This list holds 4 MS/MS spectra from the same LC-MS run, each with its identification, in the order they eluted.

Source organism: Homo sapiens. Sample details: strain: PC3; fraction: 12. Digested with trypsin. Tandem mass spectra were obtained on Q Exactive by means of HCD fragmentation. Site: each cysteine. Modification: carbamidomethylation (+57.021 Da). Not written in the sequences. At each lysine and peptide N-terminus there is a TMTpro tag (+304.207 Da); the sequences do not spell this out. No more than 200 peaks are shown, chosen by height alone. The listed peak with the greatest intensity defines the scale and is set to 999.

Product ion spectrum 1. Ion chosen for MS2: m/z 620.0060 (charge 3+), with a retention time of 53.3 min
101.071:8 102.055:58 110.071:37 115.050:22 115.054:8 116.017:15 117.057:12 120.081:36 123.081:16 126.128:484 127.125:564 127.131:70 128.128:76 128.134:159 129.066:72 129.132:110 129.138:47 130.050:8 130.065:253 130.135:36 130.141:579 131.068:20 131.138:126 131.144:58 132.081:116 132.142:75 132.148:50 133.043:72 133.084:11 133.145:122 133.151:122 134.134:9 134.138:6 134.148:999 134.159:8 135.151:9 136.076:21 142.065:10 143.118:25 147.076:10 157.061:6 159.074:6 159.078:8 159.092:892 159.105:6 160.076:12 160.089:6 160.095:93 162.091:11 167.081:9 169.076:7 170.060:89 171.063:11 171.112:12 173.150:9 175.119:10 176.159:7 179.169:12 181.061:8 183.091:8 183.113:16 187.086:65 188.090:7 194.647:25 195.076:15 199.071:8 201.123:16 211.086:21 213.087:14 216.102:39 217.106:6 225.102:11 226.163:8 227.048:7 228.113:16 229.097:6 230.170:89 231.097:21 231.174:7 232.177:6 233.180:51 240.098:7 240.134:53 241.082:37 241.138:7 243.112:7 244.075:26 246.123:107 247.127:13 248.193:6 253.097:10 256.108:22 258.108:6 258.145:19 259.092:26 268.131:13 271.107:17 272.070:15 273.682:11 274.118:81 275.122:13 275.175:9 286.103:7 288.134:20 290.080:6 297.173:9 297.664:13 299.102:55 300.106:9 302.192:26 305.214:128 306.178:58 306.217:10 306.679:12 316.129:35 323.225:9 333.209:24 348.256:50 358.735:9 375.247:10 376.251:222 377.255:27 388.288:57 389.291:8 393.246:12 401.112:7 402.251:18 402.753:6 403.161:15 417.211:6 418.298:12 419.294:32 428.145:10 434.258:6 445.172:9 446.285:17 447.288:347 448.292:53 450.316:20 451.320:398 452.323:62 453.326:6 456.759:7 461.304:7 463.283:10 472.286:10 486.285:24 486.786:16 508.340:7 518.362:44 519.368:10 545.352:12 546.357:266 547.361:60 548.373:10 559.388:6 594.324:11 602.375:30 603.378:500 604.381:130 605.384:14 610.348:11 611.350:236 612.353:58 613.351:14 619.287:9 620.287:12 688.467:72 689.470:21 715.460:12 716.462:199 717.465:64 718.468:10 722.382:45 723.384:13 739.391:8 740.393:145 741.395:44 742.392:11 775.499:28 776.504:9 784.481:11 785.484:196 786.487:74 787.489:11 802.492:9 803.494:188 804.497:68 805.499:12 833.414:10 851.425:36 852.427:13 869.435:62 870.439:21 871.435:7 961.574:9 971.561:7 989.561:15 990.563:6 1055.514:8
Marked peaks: y1 +K 451.320, y1++ 226.163, y2 +C 611.350, y2++ 306.178, y3 +E 740.393, y4 +E 869.435, y5 +W 1055.514, b1 +A 376.251, b2 +A 447.288, b3 +V 546.357, b4 +G 603.378, b5 +L 716.462, b6 +S 803.494, y2-NH3 594.324, y2-NH3++ 297.664, y3-H2O 722.382, y4-H2O 851.425, b6-H2O 785.484, b7-H2O 971.561, a1 348.256, a2 419.294, a3 518.362, a5 688.467, a6 775.499, AV-CO internal 143.118, AV internal 171.112, LS-H2O internal 183.113, LS internal 201.123, EE-CO internal 231.097, GLS-H2O internal 240.134, EE-H2O internal 241.082, SW-CO internal 246.123, SW-H2O internal 256.108, GLS internal 258.145, EE internal 259.092, EC-H2O internal 272.070, SW internal 274.118, WE-CO internal 288.134, EC internal 290.080, WE internal 316.129, SWE internal 403.161, WEE internal 445.172, imm(E) 102.055, imm(C(cam)) 133.043, imm(W) 159.092, whole tag 305.214, reporter 126.128, reporter 127.125, reporter 127.131, reporter 128.128, reporter 128.134, reporter 129.132, reporter 129.138, reporter 130.135, reporter 130.141, reporter 131.138, reporter 131.144, reporter 132.142, reporter 132.148, reporter 133.145, reporter 133.151, reporter 134.148, reporter 134.159, reporter 135.151, GLS-H2O internal isotope 241.138, SW-CO internal isotope 247.127, SW internal isotope 275.122, whole tag isotope 306.217, y2++ isotope 306.679, b1 isotope 377.255, b2 isotope 448.292, y1 isotope 452.323, y1 2nd isotope 453.326, a3 isotope 519.368, b3 isotope 547.361, b4 isotope 604.381, b4 2nd isotope 605.384, y2 isotope 612.353, y2 2nd isotope 613.351, a5 isotope 689.470, b5 isotope 717.465, b5 2nd isotope 718.468, y3-H2O isotope 723.384, y3 isotope 741.395, y3 2nd isotope 742.392, a6 isotope 776.504, b6-H2O isotope 786.487, b6-H2O 2nd isotope 787.489, b6 isotope 804.497, b6 2nd isotope 805.499, y4-H2O isotope 852.427, y4 isotope 870.439, y4 2nd isotope 871.435
Best hit: AAVGLSWEECK [very high]

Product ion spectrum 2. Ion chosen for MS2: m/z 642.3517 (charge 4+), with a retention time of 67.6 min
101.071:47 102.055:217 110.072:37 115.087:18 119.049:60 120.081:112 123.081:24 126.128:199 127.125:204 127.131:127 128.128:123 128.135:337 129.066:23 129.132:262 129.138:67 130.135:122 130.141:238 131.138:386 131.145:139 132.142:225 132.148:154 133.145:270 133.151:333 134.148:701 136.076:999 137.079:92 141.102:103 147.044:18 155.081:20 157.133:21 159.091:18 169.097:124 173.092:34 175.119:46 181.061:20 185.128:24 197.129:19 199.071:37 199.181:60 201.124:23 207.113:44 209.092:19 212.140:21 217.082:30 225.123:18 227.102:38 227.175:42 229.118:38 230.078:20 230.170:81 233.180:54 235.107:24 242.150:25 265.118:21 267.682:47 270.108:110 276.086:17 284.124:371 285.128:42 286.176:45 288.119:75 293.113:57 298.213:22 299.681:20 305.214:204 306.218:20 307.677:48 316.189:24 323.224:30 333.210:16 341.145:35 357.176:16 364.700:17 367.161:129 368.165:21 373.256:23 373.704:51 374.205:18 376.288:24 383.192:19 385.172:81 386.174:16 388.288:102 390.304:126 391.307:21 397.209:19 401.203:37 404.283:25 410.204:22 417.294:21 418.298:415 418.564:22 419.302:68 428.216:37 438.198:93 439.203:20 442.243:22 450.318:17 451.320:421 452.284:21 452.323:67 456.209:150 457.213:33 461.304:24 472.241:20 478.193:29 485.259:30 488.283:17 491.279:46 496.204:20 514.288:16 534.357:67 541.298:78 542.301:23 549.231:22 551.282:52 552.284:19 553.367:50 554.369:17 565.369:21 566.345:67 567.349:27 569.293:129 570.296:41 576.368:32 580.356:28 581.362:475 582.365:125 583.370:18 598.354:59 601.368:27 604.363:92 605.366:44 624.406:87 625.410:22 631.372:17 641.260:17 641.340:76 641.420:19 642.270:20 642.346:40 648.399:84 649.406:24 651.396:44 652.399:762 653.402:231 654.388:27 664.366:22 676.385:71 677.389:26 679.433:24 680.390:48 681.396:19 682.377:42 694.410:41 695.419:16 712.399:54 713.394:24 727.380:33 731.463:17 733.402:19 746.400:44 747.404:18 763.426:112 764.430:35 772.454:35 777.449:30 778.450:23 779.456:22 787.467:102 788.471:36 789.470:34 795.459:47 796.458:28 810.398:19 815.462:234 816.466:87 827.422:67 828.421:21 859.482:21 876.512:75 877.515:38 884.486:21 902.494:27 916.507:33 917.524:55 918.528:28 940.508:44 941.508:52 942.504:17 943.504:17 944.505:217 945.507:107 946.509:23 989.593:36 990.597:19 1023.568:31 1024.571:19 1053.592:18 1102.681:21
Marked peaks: y1 +K 451.320, y2 +M(+15.99) 598.354, y2++ 299.681, y3 +N 712.399, y4 +D 827.422, y5 +L 940.508, y6 +L 1053.592, b1 +L 418.298, b2 +Y 581.362, b3 +A 652.399, b4 +Y 815.462, b5 +E 944.505, y2-CH4SO 534.357, y2-CH4SO++ 267.682, y3-CH4SO 648.399, y4-CH4SO 763.426, y4-NH3 810.398, y5-CH4SO 876.512, y6-CH4SO 989.593, y7-CH4SO 1102.681, a1 390.304, a2 553.367, a3 624.406, a4 787.467, a5 916.507, PA-CO internal 141.102, TA-H2O internal 155.081, AL-CO internal 157.133, PA internal 169.097, TA internal 173.092, AL internal 185.128, DT-H2O internal 199.071, LL-CO internal 199.181, LD-CO internal 201.124, YA-CO internal 207.113, EP-H2O internal 209.092, DT internal 217.082, EP internal 227.102, LL internal 227.175, LD internal 229.118, DN internal 230.078, YA internal 235.107, YE-CO internal 265.118, ADT-H2O internal 270.108, PAD internal 284.124, TAL internal 286.176, ADT internal 288.119, YE internal 293.113, ALL internal 298.213, PADT internal 385.172, DTAL internal 401.203, PADTA internal 456.209, PADTAL internal 569.293, imm(E) 102.055, imm(Y) 136.076, whole tag 305.214, reporter 126.128, reporter 127.125, reporter 127.131, reporter 128.128, reporter 128.135, reporter 129.132, reporter 129.138, reporter 130.135, reporter 130.141, reporter 131.138, reporter 131.145, reporter 132.142, reporter 132.148, reporter 133.145, reporter 133.151, reporter 134.148, imm(Y) isotope 137.079, PAD internal isotope 285.128, whole tag isotope 306.218, PADT internal isotope 386.174, a1 isotope 391.307, b1 isotope 419.302, y1 isotope 452.323, PADTA internal isotope 457.213, a2 isotope 554.369, PADTAL internal isotope 570.296, b2 isotope 582.365, b2 2nd isotope 583.370, a3 isotope 625.410, y3-CH4SO isotope 649.406, b3 isotope 653.402, y4-CH4SO isotope 764.430, a4 isotope 788.471, a4 2nd isotope 789.470, b4 isotope 816.466, y4 isotope 828.421, y5-CH4SO isotope 877.515, y5 isotope 941.508, y5 2nd isotope 942.504, y5 3rd isotope 943.504, b5 isotope 945.507, b5 2nd isotope 946.509, y6-CH4SO isotope 990.597
Best hit: LYAYEPADTALLLDNM(+15.99)K at M+1 [very high]

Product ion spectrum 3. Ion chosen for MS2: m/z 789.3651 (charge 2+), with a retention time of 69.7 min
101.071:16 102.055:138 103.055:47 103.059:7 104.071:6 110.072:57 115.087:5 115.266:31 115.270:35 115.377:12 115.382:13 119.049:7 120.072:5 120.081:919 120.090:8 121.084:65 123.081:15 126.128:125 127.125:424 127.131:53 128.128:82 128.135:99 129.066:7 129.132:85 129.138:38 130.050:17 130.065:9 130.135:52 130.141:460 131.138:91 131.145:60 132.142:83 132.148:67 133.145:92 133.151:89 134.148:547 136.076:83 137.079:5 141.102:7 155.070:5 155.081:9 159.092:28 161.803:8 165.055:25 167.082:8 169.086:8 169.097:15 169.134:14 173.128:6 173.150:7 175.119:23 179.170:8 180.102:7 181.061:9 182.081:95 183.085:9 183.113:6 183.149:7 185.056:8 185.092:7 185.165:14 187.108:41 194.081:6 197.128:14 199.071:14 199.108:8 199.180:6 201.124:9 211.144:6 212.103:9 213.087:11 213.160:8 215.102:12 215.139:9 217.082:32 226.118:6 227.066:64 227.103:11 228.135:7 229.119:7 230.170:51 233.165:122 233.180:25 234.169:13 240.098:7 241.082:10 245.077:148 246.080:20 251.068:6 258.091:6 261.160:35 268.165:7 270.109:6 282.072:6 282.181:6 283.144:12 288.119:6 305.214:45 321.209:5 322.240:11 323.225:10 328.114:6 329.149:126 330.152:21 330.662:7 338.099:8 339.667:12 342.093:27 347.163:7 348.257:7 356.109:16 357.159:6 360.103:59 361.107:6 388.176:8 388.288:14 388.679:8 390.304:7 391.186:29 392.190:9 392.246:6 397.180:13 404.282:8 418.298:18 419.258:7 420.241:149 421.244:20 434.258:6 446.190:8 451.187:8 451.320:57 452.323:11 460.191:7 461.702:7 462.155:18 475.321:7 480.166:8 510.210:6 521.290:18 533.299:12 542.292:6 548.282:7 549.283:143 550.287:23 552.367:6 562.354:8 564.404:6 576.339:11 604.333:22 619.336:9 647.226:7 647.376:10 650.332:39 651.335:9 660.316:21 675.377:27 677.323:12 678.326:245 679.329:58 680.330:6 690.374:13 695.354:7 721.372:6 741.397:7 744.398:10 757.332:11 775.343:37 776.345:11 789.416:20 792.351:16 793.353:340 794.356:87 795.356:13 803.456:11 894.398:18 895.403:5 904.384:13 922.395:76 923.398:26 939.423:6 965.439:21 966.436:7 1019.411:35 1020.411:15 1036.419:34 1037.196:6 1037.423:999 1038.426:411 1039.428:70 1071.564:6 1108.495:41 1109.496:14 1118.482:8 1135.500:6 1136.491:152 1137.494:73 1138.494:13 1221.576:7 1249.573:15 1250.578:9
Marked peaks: y1 +Y 182.081, y2 +F 329.149, b1 +D 420.241, b2 +E 549.283, b3 +E 678.326, b4 +D 793.353, b5 +E 922.395, b6 +D 1037.423, b7 +V 1136.491, b8 +L 1249.573, b3-H2O 660.316, b4-H2O 775.343, b5-H2O 904.384, b6-H2O 1019.411, b7-H2O 1118.482, a1 392.246, a2 521.290, a3 650.332, a5 894.398, a7 1108.495, a8 1221.576, VL-CO internal 185.165, DV-CO internal 187.108, VL internal 213.160, DV internal 215.102, ED-CO internal 217.082, ED-H2O internal 227.066, LF-CO internal 233.165, ED internal 245.077, LF internal 261.160, DED-H2O internal 342.093, DED internal 360.103, imm(E) 102.055, imm(F) 120.081, imm(Y) 136.076, whole tag 305.214, reporter 126.128, reporter 127.125, reporter 127.131, reporter 128.128, reporter 128.135, reporter 129.132, reporter 129.138, reporter 130.135, reporter 130.141, reporter 131.138, reporter 131.145, reporter 132.142, reporter 132.148, reporter 133.145, reporter 133.151, reporter 134.148, imm(E) isotope 103.059, imm(F) isotope 121.084, imm(Y) isotope 137.079, y1 isotope 183.085, LF-CO internal isotope 234.169, ED internal isotope 246.080, y2 isotope 330.152, DED internal isotope 361.107, b1 isotope 421.244, b2 isotope 550.287, a3 isotope 651.335, b3 isotope 679.329, b3 2nd isotope 680.330, b4-H2O isotope 776.345, b4 isotope 794.356, b4 2nd isotope 795.356, a5 isotope 895.403, b5 isotope 923.398, b6-H2O isotope 1020.411, b6 isotope 1038.426, b6 2nd isotope 1039.428, a7 isotope 1109.496, b7 isotope 1137.494, b7 2nd isotope 1138.494, b8 isotope 1250.578
Best hit: DEEDEDVLFY [very high]

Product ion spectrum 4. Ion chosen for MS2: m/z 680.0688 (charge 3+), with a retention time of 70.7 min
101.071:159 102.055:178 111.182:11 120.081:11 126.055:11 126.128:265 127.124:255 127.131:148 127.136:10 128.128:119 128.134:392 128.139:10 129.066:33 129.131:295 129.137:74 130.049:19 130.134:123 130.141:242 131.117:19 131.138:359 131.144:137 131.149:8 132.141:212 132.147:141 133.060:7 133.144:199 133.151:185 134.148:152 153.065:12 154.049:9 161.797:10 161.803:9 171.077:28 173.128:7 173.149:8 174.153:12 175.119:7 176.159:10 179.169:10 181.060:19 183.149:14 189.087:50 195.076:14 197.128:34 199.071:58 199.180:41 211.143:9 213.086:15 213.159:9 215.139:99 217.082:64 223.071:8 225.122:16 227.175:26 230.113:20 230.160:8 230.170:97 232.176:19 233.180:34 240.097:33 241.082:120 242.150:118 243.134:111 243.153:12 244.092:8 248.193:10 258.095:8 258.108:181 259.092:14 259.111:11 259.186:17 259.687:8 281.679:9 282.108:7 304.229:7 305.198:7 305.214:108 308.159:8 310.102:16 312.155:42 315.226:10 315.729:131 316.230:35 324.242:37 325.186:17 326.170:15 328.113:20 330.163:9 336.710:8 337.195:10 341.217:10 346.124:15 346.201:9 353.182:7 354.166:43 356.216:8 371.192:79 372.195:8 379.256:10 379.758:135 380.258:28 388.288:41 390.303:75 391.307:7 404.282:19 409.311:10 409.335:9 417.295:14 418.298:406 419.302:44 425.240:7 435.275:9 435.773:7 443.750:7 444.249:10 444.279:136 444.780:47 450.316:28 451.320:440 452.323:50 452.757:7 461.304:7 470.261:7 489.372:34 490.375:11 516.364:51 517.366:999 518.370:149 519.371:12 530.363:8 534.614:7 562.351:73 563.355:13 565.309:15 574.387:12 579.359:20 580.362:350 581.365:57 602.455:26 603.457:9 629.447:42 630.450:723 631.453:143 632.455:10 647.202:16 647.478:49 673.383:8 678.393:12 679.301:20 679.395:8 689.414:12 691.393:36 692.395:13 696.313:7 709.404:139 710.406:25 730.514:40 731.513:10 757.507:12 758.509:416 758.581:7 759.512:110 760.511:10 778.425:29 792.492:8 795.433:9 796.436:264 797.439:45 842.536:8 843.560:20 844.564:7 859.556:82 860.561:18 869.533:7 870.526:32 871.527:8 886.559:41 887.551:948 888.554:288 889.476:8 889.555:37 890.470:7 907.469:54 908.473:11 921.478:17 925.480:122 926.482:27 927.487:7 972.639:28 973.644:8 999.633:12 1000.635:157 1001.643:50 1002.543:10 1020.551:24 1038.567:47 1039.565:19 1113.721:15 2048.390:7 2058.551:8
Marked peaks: y1 +K 451.320, y2 +E 580.362, y3 +E 709.404, y4 +S 796.436, y5 +E 925.480, y6 +L 1038.567, b1 +L 418.298, b2 +V 517.366, b3 +L 630.450, b4 +Q 758.509, b5 +E 887.551, b6 +I 1000.635, b7 +L 1113.721, y2-H2O 562.351, y2-H2O++ 281.679, y3-H2O 691.393, y3-H2O++ 346.201, y4-H2O 778.425, y5-H2O 907.469, y6-H2O 1020.551, b5-H2O 869.533, b5-NH3 870.526, a1 390.303, a2 489.372, a3 602.455, a4 730.514, a5 859.556, a6 972.639, ES-CO internal 189.087, ES-H2O internal 199.071, IL-CO internal 199.180, VL internal 213.159, EI-CO internal 215.139, ES internal 217.082, EI-H2O internal 225.122, IL internal 227.175, QE-CO internal 230.113, QE-H2O internal 240.097, EE-H2O internal 241.082, LQ internal 242.150, EI internal 243.134, QE internal 258.108, EE internal 259.092, LES-H2O internal 312.155, ESE-H2O internal 328.113, LES internal 330.163, VLQ internal 341.217, ESE internal 346.124, LQE-H2O internal 353.182, EIL internal 356.216, LQE internal 371.192, VLQE internal 470.261, imm(Q) 101.071, imm(E) 102.055, whole tag 305.214, reporter 126.128, reporter 127.124, reporter 127.131, reporter 127.136, reporter 128.128, reporter 128.134, reporter 128.139, reporter 129.131, reporter 129.137, reporter 130.134, reporter 130.141, reporter 131.138, reporter 131.144, reporter 131.149, reporter 132.141, reporter 132.147, reporter 133.144, reporter 133.151, reporter 134.148, LQ internal isotope 243.153, QE internal isotope 259.111, LQE internal isotope 372.195, a1 isotope 391.307, b1 isotope 419.302, y1 isotope 452.323, a2 isotope 490.375, b2 isotope 518.370, b2 2nd isotope 519.371, y2-H2O isotope 563.355, y2 isotope 581.365, a3 isotope 603.457, b3 isotope 631.453, b3 2nd isotope 632.455, y3-H2O isotope 692.395, y3 isotope 710.406, a4 isotope 731.513, b4 isotope 759.512, b4 2nd isotope 760.511, y4 isotope 797.439, a5 isotope 860.561, b5-NH3 isotope 871.527, b5 isotope 888.554, b5 2nd isotope 889.555, y5-H2O isotope 908.473, y5 isotope 926.482, y5 2nd isotope 927.487, a6 isotope 973.644, b6 isotope 1001.643, y6 isotope 1039.565
Best hit: LVLQEILESEEK [very high]